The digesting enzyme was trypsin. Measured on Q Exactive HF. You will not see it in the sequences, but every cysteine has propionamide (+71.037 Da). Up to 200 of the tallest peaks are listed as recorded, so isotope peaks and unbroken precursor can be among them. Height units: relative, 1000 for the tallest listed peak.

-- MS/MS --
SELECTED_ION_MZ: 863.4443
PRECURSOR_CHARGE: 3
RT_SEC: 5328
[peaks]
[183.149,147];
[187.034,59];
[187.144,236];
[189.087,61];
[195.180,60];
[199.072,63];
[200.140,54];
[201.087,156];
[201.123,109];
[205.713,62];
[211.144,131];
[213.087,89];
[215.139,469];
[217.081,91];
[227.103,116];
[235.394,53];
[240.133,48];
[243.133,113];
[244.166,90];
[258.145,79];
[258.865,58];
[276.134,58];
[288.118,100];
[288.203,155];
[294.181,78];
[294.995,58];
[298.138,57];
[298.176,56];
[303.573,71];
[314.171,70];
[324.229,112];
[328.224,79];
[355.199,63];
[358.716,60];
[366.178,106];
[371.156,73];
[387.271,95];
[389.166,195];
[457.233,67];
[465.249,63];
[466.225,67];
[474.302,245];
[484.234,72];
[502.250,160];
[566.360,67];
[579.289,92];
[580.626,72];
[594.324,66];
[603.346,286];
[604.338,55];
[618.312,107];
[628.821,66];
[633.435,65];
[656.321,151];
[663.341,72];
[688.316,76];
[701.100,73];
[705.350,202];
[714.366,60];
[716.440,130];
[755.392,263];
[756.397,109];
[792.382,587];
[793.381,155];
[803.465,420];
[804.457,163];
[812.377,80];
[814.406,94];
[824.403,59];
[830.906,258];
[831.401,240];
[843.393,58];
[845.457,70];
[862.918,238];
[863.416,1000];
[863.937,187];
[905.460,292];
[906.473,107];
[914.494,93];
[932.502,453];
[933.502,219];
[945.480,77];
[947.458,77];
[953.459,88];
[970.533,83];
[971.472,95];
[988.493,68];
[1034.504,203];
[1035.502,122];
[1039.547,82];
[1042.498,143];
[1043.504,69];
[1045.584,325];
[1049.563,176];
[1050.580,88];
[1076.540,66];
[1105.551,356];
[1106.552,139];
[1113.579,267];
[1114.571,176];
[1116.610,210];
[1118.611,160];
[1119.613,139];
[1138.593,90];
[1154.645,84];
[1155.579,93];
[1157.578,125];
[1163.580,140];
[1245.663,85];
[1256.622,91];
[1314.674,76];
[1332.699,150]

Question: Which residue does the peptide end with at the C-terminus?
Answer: R, arginine.

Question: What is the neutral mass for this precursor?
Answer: With 1.00728 as the proton mass, (m/z − 1.00728) × 3 = 2587.311 Da.

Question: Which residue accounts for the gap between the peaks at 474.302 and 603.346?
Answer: For a gap of 129.044, the match is glutamate (E), with residue mass 129.043.

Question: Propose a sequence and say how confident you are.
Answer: STEALPEKTEAVSEALESLESVLR [0.99]

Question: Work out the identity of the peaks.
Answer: y2 288.203; y3 387.271; y4 474.302; y5 603.346; y6 716.440; y6++ 358.716; y7 803.465; y8 932.502; y9 1045.584; y10 1116.610; y11 1245.663; y12 1332.699; b2 189.087; b4 389.166; b5 502.250; b11 1157.578; b11++ 579.289; b12 1256.622; b12++ 628.821; y8-H2O 914.494; y12-H2O 1314.674; b4-H2O 371.156; b5-H2O 484.234; b13-H2O++ 663.341; internal AVS-H2O 240.133; internal AVS 258.145; internal SEA 288.118; internal EAL 314.171; internal PEK 355.199; internal PEKTEA 656.321; y8 isotope 933.502

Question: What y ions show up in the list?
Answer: y2, y3, y4, y5, y6, y7, y8, y9, y10, y11 and y12.

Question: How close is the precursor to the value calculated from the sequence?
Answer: Expected m/z 863.4482; deviation -4.6 ppm.

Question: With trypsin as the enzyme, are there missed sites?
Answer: Count: 1. Location: after K8.

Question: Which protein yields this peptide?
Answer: Utrophin (UTRN, A0AAA9TJR2), residues 1263 to 1286.